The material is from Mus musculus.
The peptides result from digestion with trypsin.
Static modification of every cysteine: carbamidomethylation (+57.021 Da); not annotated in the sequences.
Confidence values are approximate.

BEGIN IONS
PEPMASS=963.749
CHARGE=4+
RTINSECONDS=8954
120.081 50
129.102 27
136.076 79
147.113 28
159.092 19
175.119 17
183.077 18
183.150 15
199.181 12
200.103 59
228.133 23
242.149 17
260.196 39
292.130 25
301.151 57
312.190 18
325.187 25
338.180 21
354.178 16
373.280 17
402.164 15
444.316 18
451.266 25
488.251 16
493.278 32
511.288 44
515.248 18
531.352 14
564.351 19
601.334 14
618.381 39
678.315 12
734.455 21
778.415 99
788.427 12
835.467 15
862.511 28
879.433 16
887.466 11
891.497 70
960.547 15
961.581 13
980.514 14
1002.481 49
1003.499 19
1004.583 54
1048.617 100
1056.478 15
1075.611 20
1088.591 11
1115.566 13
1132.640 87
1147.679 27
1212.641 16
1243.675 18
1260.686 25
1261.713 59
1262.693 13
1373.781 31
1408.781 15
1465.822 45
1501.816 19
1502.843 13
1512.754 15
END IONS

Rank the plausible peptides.
AQTPIPNLYLTGQDIFTCGLM[+15.9949]GALQGALLCSSAILK - high

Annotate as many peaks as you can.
{"778.415": "y7", "1132.640": "y11", "136.076": "immonium Y", "891.497": "y8", "200.103": "b2", "301.151": "b3", "1004.583": "y9", "120.081": "immonium F", "511.288": "b5", "618.381": "y6", "260.196": "y2", "493.278": "b5-H2O", "1373.781": "y13", "147.113": "y1", "129.102": "y1-H2O", "1260.686": "y12", "325.187": "int IPN", "228.133": "int NL", "1075.611": "y10", "312.190": "int TPI", "444.316": "y4", "183.077": "b2-NH3", "1243.675": "y12-NH3", "242.149": "int LQ", "373.280": "y3", "488.251": "int PNLY", "835.467": "b8", "402.164": "int TGQD", "1512.754": "b14", "980.514": "b9-H2O", "601.334": "int PNLYL", "531.352": "y5"}
Probably co-isolated: GLYQGFNVSVQGIIIYR [z=2] - y1 175.119, y2 338.180, y3 451.266, y4 564.351, y6 734.455, y7 862.511, b8 879.433, y8 961.581, y9 1048.617, y10 1147.679, y13 1465.822